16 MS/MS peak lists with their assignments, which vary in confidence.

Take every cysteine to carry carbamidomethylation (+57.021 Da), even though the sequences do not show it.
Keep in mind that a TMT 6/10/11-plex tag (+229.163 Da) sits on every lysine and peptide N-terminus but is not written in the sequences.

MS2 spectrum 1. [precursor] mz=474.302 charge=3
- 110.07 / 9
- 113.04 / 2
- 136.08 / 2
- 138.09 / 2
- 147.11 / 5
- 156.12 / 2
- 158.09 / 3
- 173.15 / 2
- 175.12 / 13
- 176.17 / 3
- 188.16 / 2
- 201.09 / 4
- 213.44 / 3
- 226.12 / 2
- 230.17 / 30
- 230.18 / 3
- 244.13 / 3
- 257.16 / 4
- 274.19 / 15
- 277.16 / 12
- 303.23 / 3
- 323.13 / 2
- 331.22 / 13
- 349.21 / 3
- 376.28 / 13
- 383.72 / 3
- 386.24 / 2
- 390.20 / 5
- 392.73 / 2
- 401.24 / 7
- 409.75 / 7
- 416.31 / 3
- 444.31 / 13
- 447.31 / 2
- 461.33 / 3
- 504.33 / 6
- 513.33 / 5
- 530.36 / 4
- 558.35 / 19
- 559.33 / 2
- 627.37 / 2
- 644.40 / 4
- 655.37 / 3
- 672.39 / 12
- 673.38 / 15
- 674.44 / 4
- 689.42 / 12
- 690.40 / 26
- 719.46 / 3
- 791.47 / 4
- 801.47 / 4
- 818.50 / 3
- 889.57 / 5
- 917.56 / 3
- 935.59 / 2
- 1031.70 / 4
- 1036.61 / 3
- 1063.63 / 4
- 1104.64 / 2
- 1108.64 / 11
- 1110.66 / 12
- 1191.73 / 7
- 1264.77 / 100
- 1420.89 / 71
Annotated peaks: {"230.17": "cleaved tag", "376.28": "y1", "390.20": "b1", "447.31": "y2", "504.33": "y3", "674.44": "y5", "719.46": "a2", "889.57": "a4", "917.56": "b4", "1031.70": "y6", "1420.89": "prec"}
Rank 1: CKGLGAK
Confidence: 0.90
Bonds covered: 5 of 6 | Residues whose order the peaks leave open: G3-L4

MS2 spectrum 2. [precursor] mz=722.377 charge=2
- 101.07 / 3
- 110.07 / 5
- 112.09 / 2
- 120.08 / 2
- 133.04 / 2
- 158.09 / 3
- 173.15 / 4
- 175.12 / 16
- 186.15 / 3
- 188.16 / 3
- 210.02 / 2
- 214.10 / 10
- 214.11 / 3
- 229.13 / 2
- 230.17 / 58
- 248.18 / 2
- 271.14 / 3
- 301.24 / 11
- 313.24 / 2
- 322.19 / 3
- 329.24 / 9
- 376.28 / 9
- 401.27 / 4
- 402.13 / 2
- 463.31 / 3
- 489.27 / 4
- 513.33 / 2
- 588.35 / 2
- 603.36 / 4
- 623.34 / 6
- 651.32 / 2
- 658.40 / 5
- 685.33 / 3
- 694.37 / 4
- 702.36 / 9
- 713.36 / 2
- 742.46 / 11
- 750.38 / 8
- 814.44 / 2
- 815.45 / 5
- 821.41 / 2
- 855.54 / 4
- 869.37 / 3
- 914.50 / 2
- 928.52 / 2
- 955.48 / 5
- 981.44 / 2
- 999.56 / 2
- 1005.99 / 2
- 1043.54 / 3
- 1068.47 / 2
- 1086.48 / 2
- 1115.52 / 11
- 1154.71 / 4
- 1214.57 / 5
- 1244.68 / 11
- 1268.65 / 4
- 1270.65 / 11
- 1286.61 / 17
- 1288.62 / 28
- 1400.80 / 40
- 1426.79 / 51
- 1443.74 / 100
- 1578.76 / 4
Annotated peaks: {"120.08": "Imm-F", "133.04": "Imm-C(cam)", "230.17": "cleaved tag", "301.24": "a1", "329.24": "b1", "376.28": "y1", "463.31": "y2", "489.27": "b2", "623.34": "y3", "694.37": "y4", "713.36": "prec-H2O^2", "750.38": "b5", "821.41": "b6", "955.48": "y7", "981.44": "b7", "1068.47": "b8", "1115.52": "y8", "1443.74": "prec"}
Rank 1: VCGGFACSK
Confidence: 0.90
Bonds covered: 6 of 8 | Residues whose order the peaks leave open: G3-F5

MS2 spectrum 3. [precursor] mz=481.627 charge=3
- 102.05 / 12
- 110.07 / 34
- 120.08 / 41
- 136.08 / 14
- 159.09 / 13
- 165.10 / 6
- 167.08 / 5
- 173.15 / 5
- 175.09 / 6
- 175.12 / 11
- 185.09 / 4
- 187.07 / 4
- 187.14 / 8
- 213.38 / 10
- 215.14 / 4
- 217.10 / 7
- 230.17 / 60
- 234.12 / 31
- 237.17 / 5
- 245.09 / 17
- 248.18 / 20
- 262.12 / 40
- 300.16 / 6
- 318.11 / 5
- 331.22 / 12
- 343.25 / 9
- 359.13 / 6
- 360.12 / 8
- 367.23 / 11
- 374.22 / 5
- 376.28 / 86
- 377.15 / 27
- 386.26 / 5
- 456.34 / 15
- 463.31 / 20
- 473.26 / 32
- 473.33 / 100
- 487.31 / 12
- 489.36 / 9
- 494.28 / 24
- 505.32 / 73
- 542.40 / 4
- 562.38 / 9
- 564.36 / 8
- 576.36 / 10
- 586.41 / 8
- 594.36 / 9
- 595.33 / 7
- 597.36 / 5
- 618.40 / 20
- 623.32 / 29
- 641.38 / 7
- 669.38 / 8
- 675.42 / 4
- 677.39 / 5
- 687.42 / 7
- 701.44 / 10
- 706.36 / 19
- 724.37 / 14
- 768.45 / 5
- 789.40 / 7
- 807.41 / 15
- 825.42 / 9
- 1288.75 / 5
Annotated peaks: {"102.05": "Imm-E", "230.17": "cleaved tag", "300.16": "int. VAE", "331.22": "a1", "376.28": "y1", "473.26": "b2", "487.31": "y2-H2O", "505.32": "y2", "576.36": "y3", "641.38": "a4", "669.38": "b4", "675.42": "y4", "768.45": "b5"}
Rank 1: ENPVVVAEK
Confidence: 0.98
Bonds covered: 6 of 8 | Residues whose order the peaks leave open: E1-N2, P3-V4

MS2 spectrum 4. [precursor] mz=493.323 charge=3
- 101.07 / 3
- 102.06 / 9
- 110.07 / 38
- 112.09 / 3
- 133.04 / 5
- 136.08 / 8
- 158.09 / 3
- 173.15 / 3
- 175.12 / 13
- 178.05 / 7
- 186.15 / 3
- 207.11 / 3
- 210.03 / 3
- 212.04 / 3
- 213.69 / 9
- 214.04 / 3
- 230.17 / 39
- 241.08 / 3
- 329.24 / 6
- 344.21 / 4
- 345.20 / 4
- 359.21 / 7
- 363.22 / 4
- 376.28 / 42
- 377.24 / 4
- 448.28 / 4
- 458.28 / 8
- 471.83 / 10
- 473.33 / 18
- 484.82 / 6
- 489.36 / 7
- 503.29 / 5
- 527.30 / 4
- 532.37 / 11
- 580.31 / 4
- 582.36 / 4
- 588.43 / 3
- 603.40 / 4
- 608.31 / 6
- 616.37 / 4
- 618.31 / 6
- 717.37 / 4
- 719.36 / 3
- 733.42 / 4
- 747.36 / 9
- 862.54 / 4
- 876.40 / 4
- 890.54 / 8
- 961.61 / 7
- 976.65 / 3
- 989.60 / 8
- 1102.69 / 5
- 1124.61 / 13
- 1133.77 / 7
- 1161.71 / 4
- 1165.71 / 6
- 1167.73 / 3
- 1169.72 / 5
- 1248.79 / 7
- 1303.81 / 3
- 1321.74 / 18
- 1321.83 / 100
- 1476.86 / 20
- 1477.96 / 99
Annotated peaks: {"230.17": "cleaved tag", "345.20": "b1", "376.28": "y1", "489.36": "y2", "588.43": "y3", "862.54": "a4", "890.54": "b4", "961.61": "a5", "989.60": "b5", "1102.69": "b6", "1133.77": "y6", "1477.96": "prec"}
Rank 1: DKTSVIK
Confidence: 0.90
Bonds covered: 4 of 6 | Residues whose order the peaks leave open: K2-S4

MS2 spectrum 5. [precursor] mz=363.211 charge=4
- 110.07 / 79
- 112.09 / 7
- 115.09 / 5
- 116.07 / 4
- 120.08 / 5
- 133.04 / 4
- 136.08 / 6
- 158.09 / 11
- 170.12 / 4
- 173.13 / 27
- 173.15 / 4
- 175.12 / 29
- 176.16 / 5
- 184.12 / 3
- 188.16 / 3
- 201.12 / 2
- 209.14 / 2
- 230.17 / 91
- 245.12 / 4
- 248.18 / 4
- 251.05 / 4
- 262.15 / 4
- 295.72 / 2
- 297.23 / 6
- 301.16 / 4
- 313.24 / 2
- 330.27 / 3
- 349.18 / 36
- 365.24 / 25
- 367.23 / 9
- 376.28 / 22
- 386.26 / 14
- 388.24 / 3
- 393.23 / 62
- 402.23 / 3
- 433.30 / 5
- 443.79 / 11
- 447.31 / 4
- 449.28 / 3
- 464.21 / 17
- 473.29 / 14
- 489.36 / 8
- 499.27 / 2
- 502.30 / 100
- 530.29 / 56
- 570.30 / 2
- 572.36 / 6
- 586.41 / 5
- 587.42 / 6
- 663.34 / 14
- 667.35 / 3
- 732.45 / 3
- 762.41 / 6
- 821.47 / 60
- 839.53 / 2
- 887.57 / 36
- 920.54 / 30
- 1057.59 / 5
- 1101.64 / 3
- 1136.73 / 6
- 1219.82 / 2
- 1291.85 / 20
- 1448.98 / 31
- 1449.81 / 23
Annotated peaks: {"110.07": "Imm-H", "112.09": "Imm-R-NH3", "136.08": "Imm-Y", "158.09": "y1-NH3", "175.12": "y1", "230.17": "cleaved tag", "245.12": "y2-NH3", "262.15": "y2", "349.18": "y3", "365.24": "a1", "393.23": "b1", "402.23": "y5-H2O^2", "464.21": "y4", "473.29": "int. KD", "502.30": "a2", "530.29": "b2", "572.36": "int. VKD", "821.47": "y5", "920.54": "y6", "1057.59": "y7", "1101.64": "b5", "1449.81": "prec"}
Rank 1: YHVKDSSR
Confidence: 0.99
Bonds covered: 7 of 7 | Residues whose order the peaks leave open: none

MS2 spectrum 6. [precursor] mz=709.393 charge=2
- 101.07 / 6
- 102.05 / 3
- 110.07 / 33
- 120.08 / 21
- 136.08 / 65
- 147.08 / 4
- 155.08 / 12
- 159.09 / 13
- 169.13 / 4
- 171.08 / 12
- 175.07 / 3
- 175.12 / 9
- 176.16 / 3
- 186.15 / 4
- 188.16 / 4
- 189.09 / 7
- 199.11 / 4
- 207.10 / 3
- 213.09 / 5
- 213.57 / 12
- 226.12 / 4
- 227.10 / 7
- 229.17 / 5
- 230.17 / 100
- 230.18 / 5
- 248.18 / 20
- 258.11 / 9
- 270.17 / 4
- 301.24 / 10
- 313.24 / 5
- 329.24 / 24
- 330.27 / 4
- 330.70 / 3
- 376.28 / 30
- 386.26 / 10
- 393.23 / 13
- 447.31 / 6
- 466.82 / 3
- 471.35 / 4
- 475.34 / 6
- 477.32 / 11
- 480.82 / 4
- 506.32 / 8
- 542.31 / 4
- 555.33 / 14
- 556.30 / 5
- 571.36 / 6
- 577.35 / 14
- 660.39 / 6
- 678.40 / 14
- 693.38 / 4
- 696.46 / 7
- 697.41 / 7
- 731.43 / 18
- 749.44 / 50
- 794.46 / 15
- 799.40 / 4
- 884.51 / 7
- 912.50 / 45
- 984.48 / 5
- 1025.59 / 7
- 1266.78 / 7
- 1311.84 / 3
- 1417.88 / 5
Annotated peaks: {"102.05": "y1-H2O", "136.08": "Imm-Y", "189.09": "y2-H2O", "207.10": "y2", "230.17": "cleaved tag", "393.23": "b1", "506.32": "b2", "577.35": "b3", "660.39": "b4-H2O", "678.40": "b4", "731.43": "b5-H2O", "749.44": "b5", "884.51": "a6", "912.50": "b6", "1025.59": "b7"}
Rank 1: YIATAYIVSST
Confidence: 0.99
Bonds covered: 8 of 10 | Residues whose order the peaks leave open: V8-S9, S10-T11

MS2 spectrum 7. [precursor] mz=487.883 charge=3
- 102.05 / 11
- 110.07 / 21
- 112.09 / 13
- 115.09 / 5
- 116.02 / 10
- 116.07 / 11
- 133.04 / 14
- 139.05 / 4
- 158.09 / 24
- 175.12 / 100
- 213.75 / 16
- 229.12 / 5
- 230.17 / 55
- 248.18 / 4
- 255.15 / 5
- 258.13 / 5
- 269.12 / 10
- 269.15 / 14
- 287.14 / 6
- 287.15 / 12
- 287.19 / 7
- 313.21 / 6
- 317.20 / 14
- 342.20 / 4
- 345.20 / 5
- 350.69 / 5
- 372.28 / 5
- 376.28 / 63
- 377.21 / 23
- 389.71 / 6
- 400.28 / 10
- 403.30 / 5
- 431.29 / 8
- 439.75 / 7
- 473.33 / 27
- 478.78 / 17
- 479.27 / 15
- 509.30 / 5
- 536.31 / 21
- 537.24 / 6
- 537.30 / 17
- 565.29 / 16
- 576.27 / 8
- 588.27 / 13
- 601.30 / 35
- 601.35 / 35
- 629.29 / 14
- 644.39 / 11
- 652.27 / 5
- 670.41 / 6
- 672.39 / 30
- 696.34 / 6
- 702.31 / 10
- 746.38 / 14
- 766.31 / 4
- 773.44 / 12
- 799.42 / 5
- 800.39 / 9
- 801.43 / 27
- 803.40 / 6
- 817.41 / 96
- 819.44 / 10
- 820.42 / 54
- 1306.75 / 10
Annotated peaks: {"133.04": "Imm-C(cam)", "230.17": "cleaved tag", "376.28": "y1", "377.21": "b1", "536.31": "y2", "537.24": "b2", "588.27": "b3-CH4SO", "652.27": "b3", "696.34": "y3", "702.31": "b4-CH4SO", "766.31": "b4"}
Rank 1: M(+15.99)CDNCCK
Confidence: 0.90
Bonds covered: 6 of 6 | Residues whose order the peaks leave open: none

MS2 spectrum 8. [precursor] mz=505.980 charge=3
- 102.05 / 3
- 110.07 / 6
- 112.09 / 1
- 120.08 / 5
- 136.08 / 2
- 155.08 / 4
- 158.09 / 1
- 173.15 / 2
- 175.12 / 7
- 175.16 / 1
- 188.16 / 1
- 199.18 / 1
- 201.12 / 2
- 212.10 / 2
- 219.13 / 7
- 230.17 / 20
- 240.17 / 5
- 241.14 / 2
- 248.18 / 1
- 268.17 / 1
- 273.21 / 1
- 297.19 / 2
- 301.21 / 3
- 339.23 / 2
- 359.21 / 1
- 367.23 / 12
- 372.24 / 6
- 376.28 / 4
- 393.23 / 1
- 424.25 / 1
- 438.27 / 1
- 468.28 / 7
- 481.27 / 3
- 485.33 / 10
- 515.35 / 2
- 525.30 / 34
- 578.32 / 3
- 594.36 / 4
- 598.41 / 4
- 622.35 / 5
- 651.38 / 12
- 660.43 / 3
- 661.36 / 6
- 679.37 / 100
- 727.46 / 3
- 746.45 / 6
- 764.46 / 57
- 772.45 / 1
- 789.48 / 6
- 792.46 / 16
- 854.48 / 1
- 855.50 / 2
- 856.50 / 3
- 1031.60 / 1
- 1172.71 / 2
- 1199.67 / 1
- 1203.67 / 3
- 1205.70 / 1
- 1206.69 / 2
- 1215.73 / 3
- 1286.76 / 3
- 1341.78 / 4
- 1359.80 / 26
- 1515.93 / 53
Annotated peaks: {"102.05": "Imm-E", "112.09": "Imm-R-NH3", "158.09": "y1-NH3", "175.12": "y1", "230.17": "cleaved tag", "273.21": "a1", "301.21": "b1", "372.24": "b2", "485.33": "b3", "515.35": "y2-NH3", "598.41": "b4", "660.43": "y3", "727.46": "b5", "772.45": "y4-NH3", "789.48": "y4", "856.50": "b6", "1031.60": "y6", "1215.73": "y8", "1515.93": "prec"}
Rank 1: AAIIEEQKR
Confidence: 0.90
Bonds covered: 7 of 8 | Residues whose order the peaks leave open: Q7-K8

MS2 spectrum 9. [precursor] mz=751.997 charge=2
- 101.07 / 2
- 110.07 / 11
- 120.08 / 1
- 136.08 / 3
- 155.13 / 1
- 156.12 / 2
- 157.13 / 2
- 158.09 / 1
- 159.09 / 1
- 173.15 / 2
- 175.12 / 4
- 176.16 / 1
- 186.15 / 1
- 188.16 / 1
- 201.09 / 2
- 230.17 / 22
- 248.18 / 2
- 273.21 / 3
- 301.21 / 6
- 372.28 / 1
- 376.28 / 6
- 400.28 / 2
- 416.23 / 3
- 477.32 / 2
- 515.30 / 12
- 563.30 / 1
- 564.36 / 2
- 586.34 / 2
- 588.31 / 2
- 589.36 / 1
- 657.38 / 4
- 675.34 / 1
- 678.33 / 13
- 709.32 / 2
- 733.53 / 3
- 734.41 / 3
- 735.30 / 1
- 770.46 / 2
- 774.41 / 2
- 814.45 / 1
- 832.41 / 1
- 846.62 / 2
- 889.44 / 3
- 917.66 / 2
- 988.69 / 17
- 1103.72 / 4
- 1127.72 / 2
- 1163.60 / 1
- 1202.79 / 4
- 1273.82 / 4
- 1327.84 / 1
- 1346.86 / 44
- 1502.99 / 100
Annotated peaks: {"230.17": "cleaved tag", "273.21": "a1", "301.21": "b1", "372.28": "a2", "376.28": "y1", "400.28": "b2", "515.30": "b3", "564.36": "b7^2", "586.34": "b4", "657.38": "b5", "733.53": "y2", "770.46": "b6", "846.62": "y3", "917.66": "y4", "988.69": "y5", "1103.72": "y6", "1127.72": "b7", "1202.79": "y7", "1502.99": "prec"}
Rank 1: AVDAALKK
Confidence: 0.99
Bonds covered: 7 of 7 | Residues whose order the peaks leave open: none

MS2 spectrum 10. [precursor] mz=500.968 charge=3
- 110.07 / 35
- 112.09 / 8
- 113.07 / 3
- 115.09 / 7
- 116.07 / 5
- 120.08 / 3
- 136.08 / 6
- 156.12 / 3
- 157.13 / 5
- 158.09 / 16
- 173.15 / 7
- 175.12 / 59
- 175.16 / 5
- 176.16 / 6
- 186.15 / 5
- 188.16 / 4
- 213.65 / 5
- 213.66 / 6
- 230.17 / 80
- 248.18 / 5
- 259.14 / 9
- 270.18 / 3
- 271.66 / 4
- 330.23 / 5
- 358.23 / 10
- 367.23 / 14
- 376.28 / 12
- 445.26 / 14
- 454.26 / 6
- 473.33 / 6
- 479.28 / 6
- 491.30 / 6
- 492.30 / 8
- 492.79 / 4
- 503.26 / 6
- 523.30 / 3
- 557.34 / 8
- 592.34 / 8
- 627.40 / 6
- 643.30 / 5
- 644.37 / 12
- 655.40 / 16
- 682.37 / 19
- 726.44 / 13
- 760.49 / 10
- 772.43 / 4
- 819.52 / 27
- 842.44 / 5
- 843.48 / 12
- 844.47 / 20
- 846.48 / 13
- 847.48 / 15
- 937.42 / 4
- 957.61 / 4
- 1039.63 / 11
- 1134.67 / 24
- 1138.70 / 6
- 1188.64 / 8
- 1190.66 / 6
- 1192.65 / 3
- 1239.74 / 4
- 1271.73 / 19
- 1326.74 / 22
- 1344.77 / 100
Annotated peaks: {"110.07": "Imm-H", "112.09": "Imm-R-NH3", "158.09": "y1-NH3", "175.12": "y1", "230.17": "cleaved tag", "367.23": "b1", "454.26": "b2", "682.37": "b4", "819.52": "y5", "1039.63": "b5", "1134.67": "y8", "1138.70": "b6", "1239.74": "b7"}
Rank 1: HSIDKVTSR
Confidence: 0.99
Bonds covered: 7 of 8 | Residues whose order the peaks leave open: I3-D4

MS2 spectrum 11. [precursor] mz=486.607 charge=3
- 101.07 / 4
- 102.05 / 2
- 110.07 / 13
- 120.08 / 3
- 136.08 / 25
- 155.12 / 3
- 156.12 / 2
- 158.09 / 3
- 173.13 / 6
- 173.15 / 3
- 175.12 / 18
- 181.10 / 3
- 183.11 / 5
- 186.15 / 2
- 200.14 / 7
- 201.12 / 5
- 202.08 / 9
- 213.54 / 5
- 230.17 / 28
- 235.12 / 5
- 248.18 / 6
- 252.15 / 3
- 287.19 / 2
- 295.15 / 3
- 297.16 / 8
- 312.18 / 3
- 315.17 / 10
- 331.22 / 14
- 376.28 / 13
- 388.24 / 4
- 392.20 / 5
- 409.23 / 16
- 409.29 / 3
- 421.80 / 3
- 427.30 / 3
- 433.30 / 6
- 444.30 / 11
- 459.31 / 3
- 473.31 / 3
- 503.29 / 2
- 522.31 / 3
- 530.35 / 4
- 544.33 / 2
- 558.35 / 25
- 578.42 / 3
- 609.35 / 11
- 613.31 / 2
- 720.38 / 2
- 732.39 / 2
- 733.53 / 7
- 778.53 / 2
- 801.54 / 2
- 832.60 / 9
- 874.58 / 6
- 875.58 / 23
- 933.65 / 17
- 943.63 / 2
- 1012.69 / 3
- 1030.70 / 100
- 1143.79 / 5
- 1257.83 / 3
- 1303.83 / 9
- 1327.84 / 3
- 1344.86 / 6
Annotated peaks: {"101.07": "Imm-Q", "110.07": "Imm-H", "136.08": "Imm-Y", "158.09": "y1-NH3", "175.12": "y1", "230.17": "cleaved tag", "295.15": "y2-NH3", "312.18": "y2", "331.22": "b1", "392.20": "y3-NH3", "409.23": "y3", "444.30": "b2", "522.31": "y4", "530.35": "a3", "558.35": "b3", "609.35": "y5", "720.38": "y6-NH3"}
Rank 1: TLNYQSLPHR
Confidence: 0.99
Bonds covered: 8 of 9 | Residues whose order the peaks leave open: Y4-Q5

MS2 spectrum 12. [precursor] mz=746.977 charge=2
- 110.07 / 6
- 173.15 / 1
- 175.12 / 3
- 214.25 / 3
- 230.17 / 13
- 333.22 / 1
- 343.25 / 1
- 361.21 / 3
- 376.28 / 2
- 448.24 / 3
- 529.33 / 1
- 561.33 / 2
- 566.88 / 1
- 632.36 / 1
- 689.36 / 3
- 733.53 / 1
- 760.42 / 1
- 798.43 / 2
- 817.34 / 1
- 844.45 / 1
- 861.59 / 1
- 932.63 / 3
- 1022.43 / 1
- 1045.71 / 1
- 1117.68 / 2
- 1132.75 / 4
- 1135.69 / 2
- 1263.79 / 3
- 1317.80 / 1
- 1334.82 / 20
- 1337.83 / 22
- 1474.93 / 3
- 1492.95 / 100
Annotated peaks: {"230.17": "cleaved tag", "333.22": "a1", "361.21": "b1", "376.28": "y1", "448.24": "b2", "561.33": "b3", "566.88": "y6^2", "632.36": "b4", "733.53": "y2", "760.42": "b5", "861.59": "y3", "932.63": "y4", "1045.71": "y5", "1117.68": "b6", "1132.75": "y6", "1492.95": "prec"}
Rank 1: MSLAQKK
Confidence: 0.90
Bonds covered: 6 of 6 | Residues whose order the peaks leave open: none

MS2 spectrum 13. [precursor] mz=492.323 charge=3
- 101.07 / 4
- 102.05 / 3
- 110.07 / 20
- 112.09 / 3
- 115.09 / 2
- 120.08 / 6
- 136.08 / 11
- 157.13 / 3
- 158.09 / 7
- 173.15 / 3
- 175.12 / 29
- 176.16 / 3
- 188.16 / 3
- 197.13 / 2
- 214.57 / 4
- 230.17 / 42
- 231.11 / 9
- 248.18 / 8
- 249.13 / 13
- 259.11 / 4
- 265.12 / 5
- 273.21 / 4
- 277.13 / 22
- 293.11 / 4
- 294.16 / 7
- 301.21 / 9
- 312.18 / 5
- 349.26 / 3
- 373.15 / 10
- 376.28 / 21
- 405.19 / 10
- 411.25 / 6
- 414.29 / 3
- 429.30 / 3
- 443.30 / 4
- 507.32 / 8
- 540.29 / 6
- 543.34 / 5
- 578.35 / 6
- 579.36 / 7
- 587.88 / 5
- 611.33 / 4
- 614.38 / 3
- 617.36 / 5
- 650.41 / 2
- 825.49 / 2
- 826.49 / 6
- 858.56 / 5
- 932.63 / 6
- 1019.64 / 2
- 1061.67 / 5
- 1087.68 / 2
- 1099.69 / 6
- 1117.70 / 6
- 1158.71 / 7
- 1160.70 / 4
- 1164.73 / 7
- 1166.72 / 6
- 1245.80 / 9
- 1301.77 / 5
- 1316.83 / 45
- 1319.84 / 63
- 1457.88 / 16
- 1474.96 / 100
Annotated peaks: {"101.07": "Imm-Q", "102.05": "Imm-E", "230.17": "cleaved tag", "273.21": "a1", "301.21": "b1", "376.28": "y1", "414.29": "b2", "543.34": "b3", "587.88": "y6^2", "614.38": "b4", "932.63": "y4", "1061.67": "y5", "1099.69": "b6", "1474.96": "prec"}
Rank 1: AIEAQKK
Confidence: 0.70
Alternative assignments: ALEAQKK (0.15)

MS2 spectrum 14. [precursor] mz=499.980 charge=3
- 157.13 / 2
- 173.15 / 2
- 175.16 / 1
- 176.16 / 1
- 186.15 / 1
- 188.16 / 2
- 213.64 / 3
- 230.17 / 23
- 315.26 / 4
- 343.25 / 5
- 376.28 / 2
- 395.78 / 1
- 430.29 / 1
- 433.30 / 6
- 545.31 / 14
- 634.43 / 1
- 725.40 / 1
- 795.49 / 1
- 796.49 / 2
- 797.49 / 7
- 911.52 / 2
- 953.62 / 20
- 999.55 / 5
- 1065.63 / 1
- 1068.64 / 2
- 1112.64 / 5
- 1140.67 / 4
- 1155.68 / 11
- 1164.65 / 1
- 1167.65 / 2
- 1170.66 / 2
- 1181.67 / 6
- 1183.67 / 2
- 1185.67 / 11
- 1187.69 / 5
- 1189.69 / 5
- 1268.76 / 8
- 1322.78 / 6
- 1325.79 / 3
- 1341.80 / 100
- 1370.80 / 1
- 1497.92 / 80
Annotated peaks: {"230.17": "cleaved tag", "315.26": "a1", "343.25": "b1", "376.28": "y1", "395.78": "y3^2", "430.29": "b2", "433.30": "y2", "545.31": "b3", "953.62": "y4", "1065.63": "b5", "1068.64": "y5", "1155.68": "y6", "1497.92": "prec"}
Rank 1: LSDYKGK
Confidence: 0.99
Bonds covered: 6 of 6 | Residues whose order the peaks leave open: none

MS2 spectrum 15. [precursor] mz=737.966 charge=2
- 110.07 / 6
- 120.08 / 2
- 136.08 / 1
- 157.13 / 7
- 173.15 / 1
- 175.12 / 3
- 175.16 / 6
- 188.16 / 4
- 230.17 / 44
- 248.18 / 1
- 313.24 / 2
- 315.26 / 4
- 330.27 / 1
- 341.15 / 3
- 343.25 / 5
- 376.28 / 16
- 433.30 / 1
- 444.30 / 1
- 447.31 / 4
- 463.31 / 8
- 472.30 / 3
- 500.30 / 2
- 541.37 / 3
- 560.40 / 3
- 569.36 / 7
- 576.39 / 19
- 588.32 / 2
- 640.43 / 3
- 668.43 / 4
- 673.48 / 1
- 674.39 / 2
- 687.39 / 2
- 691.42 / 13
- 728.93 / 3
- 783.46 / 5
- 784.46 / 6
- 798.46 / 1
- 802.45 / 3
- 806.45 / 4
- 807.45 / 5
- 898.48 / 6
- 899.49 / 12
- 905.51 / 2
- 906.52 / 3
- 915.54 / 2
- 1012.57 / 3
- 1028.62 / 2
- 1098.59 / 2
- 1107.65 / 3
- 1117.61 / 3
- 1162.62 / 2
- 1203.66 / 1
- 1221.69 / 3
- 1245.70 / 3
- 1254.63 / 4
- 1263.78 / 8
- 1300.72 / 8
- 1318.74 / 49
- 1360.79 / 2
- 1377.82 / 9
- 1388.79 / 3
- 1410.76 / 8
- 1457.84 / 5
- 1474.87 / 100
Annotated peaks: {"230.17": "cleaved tag", "315.26": "a1", "343.25": "b1", "376.28": "y1", "444.30": "a2", "447.31": "y2", "472.30": "b2", "560.40": "y3", "673.48": "y4", "674.39": "b4", "802.45": "b5", "915.54": "b6", "1028.62": "b7"}
Rank 1: LETTQLLAK
Confidence: 0.90
Bonds covered: 7 of 8 | Residues whose order the peaks leave open: none

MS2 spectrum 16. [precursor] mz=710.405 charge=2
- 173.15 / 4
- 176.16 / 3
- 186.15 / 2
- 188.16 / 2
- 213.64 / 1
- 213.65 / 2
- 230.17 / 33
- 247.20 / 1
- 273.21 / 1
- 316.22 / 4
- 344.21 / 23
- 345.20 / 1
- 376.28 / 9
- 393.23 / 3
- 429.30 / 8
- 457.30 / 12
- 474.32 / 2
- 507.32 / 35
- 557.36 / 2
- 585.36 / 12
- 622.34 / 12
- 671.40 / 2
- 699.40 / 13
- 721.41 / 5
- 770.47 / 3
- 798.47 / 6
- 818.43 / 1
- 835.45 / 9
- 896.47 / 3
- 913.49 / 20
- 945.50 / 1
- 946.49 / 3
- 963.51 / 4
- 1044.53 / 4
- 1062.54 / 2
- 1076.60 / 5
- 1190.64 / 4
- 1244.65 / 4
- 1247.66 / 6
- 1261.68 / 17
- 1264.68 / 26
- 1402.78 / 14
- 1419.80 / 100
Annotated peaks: {"230.17": "cleaved tag", "316.22": "a1", "344.21": "b1", "376.28": "y1", "429.30": "a2", "457.30": "b2", "507.32": "y2", "557.36": "a3", "585.36": "b3", "622.34": "y3", "671.40": "a4", "699.40": "b4", "721.41": "y4", "770.47": "a5", "798.47": "b5", "818.43": "y5-NH3", "835.45": "y5", "896.47": "b6-NH3", "913.49": "b6", "945.50": "y6-H2O", "946.49": "y6-NH3", "963.51": "y6", "1044.53": "b7", "1076.60": "y7", "1419.80": "prec"}
Rank 1: NLQNVDMK
Confidence: 0.99
Bonds covered: 7 of 7 | Residues whose order the peaks leave open: none

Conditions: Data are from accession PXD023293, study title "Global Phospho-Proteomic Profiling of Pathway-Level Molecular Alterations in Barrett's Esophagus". Taxonomy: Homo sapiens. The digestion used trypsin. Tandem mass spectra were obtained on Q Exactive HF-X. These are deconvoluted peaks, so an ion of higher charge, the precursor included, can appear at its 1+ m/z.